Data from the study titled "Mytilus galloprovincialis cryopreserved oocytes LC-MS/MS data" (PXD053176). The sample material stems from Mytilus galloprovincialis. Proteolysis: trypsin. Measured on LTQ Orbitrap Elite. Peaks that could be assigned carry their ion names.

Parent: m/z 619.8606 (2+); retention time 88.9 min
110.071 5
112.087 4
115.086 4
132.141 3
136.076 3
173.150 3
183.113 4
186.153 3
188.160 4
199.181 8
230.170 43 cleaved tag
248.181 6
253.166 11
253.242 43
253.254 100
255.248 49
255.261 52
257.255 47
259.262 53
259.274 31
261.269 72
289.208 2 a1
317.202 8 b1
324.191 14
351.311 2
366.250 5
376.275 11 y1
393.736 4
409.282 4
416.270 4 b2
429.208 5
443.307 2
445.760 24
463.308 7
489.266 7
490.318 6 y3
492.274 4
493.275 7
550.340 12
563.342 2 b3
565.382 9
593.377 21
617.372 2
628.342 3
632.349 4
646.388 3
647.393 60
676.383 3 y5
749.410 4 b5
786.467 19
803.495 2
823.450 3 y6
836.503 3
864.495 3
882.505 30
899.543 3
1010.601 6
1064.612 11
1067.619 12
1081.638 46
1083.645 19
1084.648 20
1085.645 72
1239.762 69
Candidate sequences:
#1 [+229.1629]-SVFADGGK[+229.1629] (confidence 90%)
Error: -0.5 ppm; Residues the ladder does not order: A4-D5